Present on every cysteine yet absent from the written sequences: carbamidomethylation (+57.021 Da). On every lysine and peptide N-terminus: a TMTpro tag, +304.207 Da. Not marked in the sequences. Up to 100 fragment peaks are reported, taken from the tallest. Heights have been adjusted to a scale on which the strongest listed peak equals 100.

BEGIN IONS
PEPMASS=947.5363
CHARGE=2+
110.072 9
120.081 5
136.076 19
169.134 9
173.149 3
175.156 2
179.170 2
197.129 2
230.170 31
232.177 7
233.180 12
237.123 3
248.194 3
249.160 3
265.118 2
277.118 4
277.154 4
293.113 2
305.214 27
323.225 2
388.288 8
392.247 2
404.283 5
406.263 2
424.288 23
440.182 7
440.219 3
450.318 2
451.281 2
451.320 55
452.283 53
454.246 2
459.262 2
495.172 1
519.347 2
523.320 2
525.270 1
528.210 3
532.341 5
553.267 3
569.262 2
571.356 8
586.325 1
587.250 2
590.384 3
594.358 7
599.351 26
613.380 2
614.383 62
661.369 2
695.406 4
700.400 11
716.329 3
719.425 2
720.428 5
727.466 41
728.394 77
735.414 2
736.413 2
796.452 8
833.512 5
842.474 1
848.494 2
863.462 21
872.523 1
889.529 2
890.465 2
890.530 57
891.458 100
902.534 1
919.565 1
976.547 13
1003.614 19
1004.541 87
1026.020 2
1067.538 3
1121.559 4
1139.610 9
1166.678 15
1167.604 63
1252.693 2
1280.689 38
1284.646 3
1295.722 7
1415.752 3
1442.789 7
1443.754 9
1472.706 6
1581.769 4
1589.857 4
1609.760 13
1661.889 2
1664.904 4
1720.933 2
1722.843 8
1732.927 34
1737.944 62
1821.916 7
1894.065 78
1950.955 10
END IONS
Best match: FFEYIYLYK
Chance of being right: 0.99
Could also be: none in contention
Calculated monoisotopic mass: 1893.0574 Da | Mass error: +0.4 ppm | Backbone bonds with an ion: 8 of 8 | From protein: Mammalian ependymin-related protein 1 (EPDR1, A0A9F2QWR8) | Organism: Python bivittatus | Precursor neutral mass: 1893.058 Da | Order taken from the database: none
Fragment annotation: y1 = 451.32, y2 = 614.38, y3 = 727.47, y4 = 890.53, y5 = 1003.61, y6 = 1166.68, y7 = 1295.72, y8 = 1442.79, b1 = 452.28, b2 = 599.35, b3 = 728.39, b4 = 891.46, b5 = 1004.54, b6 = 1167.60, b7 = 1280.69, b8 = 1443.75, y4-18 = 872.52, a1 = 424.29, a2 = 571.36, a3 = 700.40, a4 = 863.46, a5 = 976.55, a6 = 1139.61, a7 = 1252.69, a8 = 1415.75, precursor = 1894.07, int. YI-28 = 249.16, int. EY-28 = 265.12, int. FE = 277.12, int. YI = 277.15, int. EY = 293.11, int. FEY = 440.18, int. YIY = 440.22, int. FEYI = 553.27, int. EYIY = 569.26, immonium F = 120.08, immonium Y = 136.08, cleaved tag = 305.21

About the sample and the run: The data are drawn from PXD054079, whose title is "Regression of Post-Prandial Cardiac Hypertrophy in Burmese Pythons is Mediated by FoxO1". The sample is from Python bivittatus. Recorded for this sample: material: heart ventricle tissue; mixed: pooled feeding timepoints (TMT multiplex). For digestion, trypsin was used. The measurements were made on Q Exactive HF-X. The peak lists were processed by MaxQuant, which moves fragments of known charge to their 1+ m/z.